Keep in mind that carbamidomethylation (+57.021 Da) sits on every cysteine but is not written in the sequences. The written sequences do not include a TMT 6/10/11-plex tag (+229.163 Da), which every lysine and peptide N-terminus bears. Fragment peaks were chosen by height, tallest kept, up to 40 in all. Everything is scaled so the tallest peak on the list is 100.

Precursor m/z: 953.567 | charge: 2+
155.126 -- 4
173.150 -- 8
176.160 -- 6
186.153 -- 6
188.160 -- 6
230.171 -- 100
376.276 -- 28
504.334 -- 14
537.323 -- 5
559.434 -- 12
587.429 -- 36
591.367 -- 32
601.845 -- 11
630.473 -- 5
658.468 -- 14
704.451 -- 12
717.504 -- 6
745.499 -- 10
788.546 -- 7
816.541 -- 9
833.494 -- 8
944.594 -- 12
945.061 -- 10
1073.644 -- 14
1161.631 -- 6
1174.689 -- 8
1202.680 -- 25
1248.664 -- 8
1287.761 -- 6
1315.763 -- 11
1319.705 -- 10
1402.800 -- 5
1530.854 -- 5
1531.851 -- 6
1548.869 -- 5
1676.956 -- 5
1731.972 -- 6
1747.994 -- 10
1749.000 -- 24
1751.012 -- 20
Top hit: KASAQEEISQK (prob. 99%)
PTMs: only the fixed ones
Molecular formula: C74[13C]12H147N18[15N]3O26
Share of listed intensity explained: 81%
Source protein: Titin (Ttn, A2ASS6)
Taxon: Mus musculus
Neutral mass: 1905.119 Da
Fragment matches: 376.276: y1, 504.334: y2, 591.367: y3, 704.451: y4, 833.494: y5, 1161.631: y8, 1248.664: y9, 1319.705: y10, 587.429: b1, 658.468: b2, 745.499: b3, 816.541: b4, 944.594: b5, 1073.644: b6, 537.323: b6^2, 1202.680: b7, 601.845: b7^2, 1315.763: b8, 1402.800: b9, 1530.854: b10, 559.434: a1, 630.473: a2, 717.504: a3, 788.546: a4, 1174.689: a7, 1287.761: a8, 945.061: prec-NH3^2, 230.171: whole tag, 1531.851: b10 isotope

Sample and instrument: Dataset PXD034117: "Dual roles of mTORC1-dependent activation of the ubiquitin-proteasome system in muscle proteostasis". The sample material stems from Mus musculus. Proteomics of mouse muscle with chronic mTORC1 stimulation through muscle-specific Tsc1 deletion, with or without PKB/Akt stimulation, compared with controls. The study tests how mTORC1 drives ubiquitin-proteasome system stimulation and muscle atrophy. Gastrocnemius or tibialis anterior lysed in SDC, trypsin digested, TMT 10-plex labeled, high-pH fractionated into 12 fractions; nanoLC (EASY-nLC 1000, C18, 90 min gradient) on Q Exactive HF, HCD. Proteins were cut into peptides with trypsin. Spectrometer: Q Exactive HF.